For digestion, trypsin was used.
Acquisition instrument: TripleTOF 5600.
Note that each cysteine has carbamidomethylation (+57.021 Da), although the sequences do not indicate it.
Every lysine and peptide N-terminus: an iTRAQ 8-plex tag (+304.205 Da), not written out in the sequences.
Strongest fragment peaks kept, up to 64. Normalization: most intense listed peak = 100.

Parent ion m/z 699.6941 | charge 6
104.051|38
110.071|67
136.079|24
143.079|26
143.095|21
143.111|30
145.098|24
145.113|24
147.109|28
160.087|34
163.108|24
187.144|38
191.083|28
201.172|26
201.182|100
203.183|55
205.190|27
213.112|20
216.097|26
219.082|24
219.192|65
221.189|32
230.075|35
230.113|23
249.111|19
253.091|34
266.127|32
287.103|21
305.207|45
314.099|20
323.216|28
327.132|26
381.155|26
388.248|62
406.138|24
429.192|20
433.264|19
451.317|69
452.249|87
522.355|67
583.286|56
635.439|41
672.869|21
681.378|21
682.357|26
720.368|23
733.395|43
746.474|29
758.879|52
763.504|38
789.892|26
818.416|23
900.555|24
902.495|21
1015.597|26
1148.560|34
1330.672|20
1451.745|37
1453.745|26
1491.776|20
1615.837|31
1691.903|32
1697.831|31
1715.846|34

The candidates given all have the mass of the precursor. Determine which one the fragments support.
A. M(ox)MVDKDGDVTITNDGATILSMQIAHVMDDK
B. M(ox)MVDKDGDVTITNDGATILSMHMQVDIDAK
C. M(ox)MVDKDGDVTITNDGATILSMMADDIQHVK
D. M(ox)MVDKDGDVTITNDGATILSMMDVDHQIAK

D, that is, M(ox)MVDKDGDVTITNDGATILSMMDVDHQIAK.

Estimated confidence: 95%
Close rivals: MM(ox)VDKDGDVTITNDGATILSMMDVDHQIAK	5%
Peak identities for the first candidate: 452.249 is b1 | 451.317 is y1 | 110.071 is immonium H | 522.355 is y2 | 583.286 is b2 | 758.879 is b8^2+ | 635.439 is y3 | 104.051 is immonium M | 763.504 is y4 | 1715.846 is b26^2+ | 1691.903 is y12 | 1615.837 is b9 | 746.474 is y4-NH3 | 682.357 is b3 | 1015.597 is y6 | 381.155 is int(DHQ) | 789.892 is y11^2+ | 900.555 is y5 | 230.113 is int(GAT) | 672.869 is b6^2+ | 1330.672 is y22-NH3^2+ | 1491.776 is y10